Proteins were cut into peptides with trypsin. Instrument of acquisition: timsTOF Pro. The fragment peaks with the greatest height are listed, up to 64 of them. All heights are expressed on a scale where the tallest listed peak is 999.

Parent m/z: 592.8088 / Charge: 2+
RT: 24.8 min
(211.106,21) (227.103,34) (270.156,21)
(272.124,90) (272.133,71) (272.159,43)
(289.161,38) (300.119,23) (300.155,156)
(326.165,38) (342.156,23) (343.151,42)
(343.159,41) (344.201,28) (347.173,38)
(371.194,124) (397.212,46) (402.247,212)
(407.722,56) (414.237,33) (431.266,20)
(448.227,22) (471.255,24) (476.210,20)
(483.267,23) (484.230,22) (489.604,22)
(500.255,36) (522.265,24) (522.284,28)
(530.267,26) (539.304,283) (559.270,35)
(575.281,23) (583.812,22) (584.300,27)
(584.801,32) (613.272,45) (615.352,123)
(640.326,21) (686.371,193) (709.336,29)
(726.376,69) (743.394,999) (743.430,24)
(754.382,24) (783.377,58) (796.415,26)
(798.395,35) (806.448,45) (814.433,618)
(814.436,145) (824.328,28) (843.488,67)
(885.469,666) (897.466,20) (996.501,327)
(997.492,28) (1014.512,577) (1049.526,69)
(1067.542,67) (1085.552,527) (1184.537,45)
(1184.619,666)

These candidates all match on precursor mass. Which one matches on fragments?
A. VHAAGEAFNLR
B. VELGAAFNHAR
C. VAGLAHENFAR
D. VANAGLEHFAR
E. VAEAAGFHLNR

E, VAEAAGFHLNR. Series b and y, matched ions: 3 for A, 1 for B, 2 for C, 2 for D and 13 for E.

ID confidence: 90%
Identified fragments: y6 (743.394), y8 (885.469), precursor (1184.619), y7 (814.433), y9 (1014.512), y10 (1085.552), y9-H2O (996.501), y4 (539.304), y3 (402.247), y5 (686.371), b3 (300.155), b4 (371.194), internal AEA (272.124), y2-NH3 (272.133), y6-NH3 (726.376), y10-H2O (1067.542), b8 (783.377), y7++ (407.722), a3 (272.159), internal AEAA (343.159), internal AAGF (347.173), y2 (289.161), precursor-NH3++ isotope (584.801), y9-NH3 (997.492), y4-NH3 (522.284), precursor-NH3++ (584.300), internal GFH (342.156), precursor-H2O++ (583.812)